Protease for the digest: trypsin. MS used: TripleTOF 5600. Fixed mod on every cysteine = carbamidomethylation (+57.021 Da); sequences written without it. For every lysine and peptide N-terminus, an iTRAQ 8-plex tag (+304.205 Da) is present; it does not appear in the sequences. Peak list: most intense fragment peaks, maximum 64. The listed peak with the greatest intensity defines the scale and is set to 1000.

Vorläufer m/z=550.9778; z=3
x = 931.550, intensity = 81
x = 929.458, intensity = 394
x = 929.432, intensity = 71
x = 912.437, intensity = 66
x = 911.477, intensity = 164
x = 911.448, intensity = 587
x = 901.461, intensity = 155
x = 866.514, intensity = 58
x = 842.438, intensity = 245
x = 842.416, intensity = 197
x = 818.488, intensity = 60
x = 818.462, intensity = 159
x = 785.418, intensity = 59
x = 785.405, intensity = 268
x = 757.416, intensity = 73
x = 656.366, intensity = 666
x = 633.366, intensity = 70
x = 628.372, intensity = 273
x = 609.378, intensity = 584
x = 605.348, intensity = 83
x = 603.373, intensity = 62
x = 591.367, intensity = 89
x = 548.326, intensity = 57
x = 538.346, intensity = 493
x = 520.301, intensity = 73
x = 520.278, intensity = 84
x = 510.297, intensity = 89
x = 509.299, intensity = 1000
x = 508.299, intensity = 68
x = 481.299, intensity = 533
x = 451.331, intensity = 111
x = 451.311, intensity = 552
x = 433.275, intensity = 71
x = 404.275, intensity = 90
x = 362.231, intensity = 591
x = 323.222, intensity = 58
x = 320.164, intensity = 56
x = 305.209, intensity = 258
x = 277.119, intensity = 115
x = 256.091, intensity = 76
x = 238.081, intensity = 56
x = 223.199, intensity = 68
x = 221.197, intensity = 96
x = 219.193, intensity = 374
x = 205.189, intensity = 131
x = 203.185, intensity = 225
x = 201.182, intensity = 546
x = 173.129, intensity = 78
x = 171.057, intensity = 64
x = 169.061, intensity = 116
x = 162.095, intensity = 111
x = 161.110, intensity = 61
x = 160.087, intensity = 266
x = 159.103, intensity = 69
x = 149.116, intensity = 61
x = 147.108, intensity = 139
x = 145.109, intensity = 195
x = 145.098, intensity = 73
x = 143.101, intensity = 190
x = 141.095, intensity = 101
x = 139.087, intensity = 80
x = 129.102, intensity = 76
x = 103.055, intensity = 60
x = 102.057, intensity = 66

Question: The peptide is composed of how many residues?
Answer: Residue count: 10.

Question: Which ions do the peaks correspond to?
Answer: y1 +K at 451.311; y2 +S at 538.346; y3 +A at 609.378; y6 +GSI at 866.514; b1 +G at 362.231; b2 +F at 509.299; b3 +F at 656.366; b4 +E at 785.418; b5 +G at 842.438; b6 +S at 929.458; y3-H2O at 591.367; b6-H2O at 911.448; a2 at 481.299; a3 at 628.372; a4 at 757.416; a6 at 901.461; cleaved tag at 305.209

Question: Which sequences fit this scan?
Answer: GFFEGSIASK
Assignment confidence: firm, 99%

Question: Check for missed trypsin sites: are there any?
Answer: There are none.